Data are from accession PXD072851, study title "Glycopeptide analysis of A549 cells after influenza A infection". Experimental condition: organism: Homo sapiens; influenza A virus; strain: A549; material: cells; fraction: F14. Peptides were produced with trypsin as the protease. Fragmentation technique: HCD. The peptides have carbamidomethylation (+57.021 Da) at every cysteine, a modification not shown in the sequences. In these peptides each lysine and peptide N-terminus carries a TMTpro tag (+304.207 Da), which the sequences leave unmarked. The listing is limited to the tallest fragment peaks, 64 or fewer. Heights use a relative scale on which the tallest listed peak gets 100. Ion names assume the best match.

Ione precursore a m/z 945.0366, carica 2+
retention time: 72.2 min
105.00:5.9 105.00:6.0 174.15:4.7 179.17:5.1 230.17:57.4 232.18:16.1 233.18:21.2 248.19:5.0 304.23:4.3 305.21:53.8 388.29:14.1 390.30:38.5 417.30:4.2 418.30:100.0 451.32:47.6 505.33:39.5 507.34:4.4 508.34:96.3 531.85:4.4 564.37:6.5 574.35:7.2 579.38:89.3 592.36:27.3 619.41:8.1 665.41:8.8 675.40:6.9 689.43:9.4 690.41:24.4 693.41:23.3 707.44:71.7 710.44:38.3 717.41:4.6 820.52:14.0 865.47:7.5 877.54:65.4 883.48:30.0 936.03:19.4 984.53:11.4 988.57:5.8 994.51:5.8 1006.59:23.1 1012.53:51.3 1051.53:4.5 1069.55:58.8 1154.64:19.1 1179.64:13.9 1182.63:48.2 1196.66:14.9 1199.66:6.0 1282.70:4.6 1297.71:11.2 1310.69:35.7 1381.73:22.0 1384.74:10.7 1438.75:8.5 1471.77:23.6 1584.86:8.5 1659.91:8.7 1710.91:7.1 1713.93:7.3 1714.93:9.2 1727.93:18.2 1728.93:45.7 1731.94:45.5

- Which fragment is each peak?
  451.32	y1
508.34	y2
579.38	y3
707.44	y4
820.52	y5
877.54	y6
1006.59	y7
1196.66	y8
1297.71	y9
1384.74	y10
1471.77	y11
418.30	b1
505.33	b2
592.36	b3
693.41	b4
883.48	b5
1012.53	b6
1069.55	b7
1182.63	b8
1310.69	b9
1381.73	b10
1438.75	b11
689.43	y4-H2O
690.41	y4-NH3
988.57	y7-H2O
1179.64	y8-NH3
574.35	b3-H2O
675.40	b4-H2O
865.47	b5-H2O
994.51	b6-H2O
1051.53	b7-H2O
390.30	a1
564.37	a3
665.41	a4
984.53	a6
1154.64	a8
1282.70	a9
936.03	precursor-H2O 2+
305.21	cleaved tag

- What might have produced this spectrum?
  LSSTW[+3.9949]EGIQAGK - 0.90

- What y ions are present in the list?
  y1, y2, y3, y4, y5, y6, y7, y8, y9, y10 and y11.

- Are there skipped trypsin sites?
  There are none.

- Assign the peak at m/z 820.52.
  mz=820.52; ion=y5; description=the last 5 residues (IQAGK), charge 1+